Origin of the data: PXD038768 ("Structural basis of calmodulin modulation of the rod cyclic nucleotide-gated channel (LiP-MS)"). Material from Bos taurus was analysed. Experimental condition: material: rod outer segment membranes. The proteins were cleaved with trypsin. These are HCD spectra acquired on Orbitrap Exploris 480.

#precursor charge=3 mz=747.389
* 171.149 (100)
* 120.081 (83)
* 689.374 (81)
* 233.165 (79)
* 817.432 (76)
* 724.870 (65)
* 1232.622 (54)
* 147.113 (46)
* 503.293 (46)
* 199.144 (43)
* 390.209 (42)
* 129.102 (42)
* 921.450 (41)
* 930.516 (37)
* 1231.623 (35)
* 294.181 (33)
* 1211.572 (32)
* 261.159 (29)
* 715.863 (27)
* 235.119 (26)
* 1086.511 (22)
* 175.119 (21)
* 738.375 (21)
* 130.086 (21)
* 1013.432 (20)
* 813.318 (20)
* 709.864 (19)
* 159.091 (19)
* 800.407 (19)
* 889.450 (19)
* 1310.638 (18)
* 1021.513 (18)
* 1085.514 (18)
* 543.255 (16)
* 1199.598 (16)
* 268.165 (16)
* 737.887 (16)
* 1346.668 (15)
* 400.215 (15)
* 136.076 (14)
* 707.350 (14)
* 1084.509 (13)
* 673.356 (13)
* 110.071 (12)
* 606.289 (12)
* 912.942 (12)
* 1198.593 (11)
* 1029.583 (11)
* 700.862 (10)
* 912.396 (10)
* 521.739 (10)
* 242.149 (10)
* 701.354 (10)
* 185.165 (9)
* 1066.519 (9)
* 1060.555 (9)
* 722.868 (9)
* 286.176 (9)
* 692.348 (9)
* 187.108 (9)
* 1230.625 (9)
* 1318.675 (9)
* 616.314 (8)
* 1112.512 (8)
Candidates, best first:
- VVSIPHAM[Oxidation]TGSDVLQWISQR	almost certain
PTMs: oxidation on M8
Elemental formula: C98H158N28O30S
Calculated monoisotopic mass: 2239.1419 Da
Intensity explained: 46%
Bonds covered: 10 of 19
Protein match: Regulator of G-protein signaling 9 (RGS9, O46469)
Species: Bos taurus
Explained peaks:
mz,ion
171.15,a2
689.37,y5
817.43,y6
503.29,y4
199.14,b2
390.21,y3
921.45,y16++
930.52,y7
1211.57,b12
235.12,int. PH
175.12,y1
159.09,immonium W
800.41,y6-NH3
889.45,y16-CH4SO++
1310.64,b13
1021.51,y18++
268.17,b3-H2O
400.22,y6-H2O++
110.07,immonium H
606.29,b12++
912.94,y16-NH3++
1029.58,y8
242.15,int. LQ
286.18,b3
187.11,int. VS